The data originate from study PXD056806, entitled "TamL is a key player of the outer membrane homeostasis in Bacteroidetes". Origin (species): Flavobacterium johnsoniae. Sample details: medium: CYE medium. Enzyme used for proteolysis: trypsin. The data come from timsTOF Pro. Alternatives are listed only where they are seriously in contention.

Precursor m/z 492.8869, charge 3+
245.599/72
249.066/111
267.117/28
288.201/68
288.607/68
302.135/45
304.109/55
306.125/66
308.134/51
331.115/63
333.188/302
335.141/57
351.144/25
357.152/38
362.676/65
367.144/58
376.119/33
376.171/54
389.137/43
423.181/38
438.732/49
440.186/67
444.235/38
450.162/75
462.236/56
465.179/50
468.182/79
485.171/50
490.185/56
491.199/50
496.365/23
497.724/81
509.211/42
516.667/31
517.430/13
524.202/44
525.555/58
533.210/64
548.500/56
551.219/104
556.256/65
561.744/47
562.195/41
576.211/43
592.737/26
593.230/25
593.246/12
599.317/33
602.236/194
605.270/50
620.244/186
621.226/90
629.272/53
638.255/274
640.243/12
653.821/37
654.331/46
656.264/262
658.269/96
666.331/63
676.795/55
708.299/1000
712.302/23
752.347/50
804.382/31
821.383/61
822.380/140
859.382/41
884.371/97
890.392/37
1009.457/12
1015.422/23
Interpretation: ESHNTSIDMEWK - 0.99
Mods: none | Formula: C62H93N17O23S | Calculated monoisotopic mass: 1475.6351 Da | Error: +2.6 ppm | Share of listed intensity explained: 44% | Backbone bonds with an ion: 6 of 11 | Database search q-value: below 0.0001 | Protein's organism: Flavobacterium johnsoniae | Precursor neutral mass: 1475.639 Da
Assigned peaks: 708.299: y5+, 333.188: y2+, 638.255: b6-H2O+, 656.264: b6+, 551.219: b5-H2O+, 884.371: b8+, 468.182: b4+, 440.186: a4+, 821.383: y6+, 462.236: y3+, 376.171: b7-H2O++, 562.195: int. DMEW, 890.392: y7-H2O+, 376.119: int. DME, 1015.422: b9+, 1009.457: y8+